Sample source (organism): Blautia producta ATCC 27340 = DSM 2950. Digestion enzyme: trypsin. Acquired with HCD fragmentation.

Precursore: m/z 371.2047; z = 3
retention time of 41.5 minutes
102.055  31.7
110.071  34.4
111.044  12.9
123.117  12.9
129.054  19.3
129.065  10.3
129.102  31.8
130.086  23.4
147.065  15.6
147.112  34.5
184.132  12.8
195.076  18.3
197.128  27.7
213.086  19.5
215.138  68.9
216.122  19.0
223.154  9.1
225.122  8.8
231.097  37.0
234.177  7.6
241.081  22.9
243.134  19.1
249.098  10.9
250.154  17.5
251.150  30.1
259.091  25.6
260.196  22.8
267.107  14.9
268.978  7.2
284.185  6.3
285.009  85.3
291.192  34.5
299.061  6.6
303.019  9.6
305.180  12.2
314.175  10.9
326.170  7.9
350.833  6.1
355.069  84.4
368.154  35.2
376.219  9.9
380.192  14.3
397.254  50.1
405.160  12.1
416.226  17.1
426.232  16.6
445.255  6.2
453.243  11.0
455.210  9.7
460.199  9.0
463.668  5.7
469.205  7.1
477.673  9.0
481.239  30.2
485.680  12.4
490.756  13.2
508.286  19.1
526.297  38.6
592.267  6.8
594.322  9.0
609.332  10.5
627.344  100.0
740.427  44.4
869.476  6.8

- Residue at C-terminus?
  K = lysine.

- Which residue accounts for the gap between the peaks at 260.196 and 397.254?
  The residue mass of histidine (H) is 137.059, which matches the gap of 137.058.

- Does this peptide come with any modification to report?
  No, nothing to report.

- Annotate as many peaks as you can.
  147.112,y1+ +K
260.196,y2+ +L
397.254,y3+ +H
526.297,y4+ +E
627.344,y5+ +T
314.175,y5++
740.427,y6+ +L
869.476,y7+ +E
243.134,b2+ +IE
129.102,y1-H2O+
130.086,y1-NH3+
508.286,y4-H2O+
609.332,y5-H2O+
426.232,y7-H2O++
490.756,y8-H2O++
225.122,b2-H2O+
215.138,a2+
368.154,internal TEH
380.192,internal EHL
481.239,internal LTEH
102.055,immonium E
110.071,immonium H

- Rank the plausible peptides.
  IEELTEHLK 99%

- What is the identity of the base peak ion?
  The ion y5+ accounts for m/z 627.344: the last 5 residues (TEHLK), charge 1+.